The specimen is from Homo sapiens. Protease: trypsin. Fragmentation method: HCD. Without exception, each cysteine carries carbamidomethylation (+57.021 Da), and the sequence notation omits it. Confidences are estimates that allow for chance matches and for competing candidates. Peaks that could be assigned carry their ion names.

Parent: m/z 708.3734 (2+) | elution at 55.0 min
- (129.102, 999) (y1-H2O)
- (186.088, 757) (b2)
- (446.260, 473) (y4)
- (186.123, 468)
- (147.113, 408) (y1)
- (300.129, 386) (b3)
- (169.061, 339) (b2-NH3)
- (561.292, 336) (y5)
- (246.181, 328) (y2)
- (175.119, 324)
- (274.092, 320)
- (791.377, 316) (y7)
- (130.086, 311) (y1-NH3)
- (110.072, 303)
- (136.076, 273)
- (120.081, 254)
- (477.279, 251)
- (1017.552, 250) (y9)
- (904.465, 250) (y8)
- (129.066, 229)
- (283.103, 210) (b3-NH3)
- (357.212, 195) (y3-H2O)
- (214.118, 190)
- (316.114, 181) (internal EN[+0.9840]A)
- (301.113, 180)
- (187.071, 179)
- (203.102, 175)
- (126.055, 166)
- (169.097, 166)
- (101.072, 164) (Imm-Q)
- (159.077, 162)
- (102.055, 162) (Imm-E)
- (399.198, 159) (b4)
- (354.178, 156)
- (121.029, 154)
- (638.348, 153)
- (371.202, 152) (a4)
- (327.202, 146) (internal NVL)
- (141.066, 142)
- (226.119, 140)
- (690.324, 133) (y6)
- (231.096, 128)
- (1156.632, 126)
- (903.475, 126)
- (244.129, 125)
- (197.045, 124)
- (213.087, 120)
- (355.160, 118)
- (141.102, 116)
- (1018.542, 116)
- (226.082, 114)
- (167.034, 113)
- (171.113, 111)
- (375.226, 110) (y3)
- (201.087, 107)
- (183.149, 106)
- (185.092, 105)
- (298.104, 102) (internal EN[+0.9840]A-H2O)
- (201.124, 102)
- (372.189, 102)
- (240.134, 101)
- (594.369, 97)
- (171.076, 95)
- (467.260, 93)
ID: GQNVLLTEN[+0.9840]AEVK
Conf.: 99%
PTMs: deamidation on N9; Elemental formula: C60H102N16O23; Monoisotopic mass: 1414.7304 Da; Matched intensity: 51%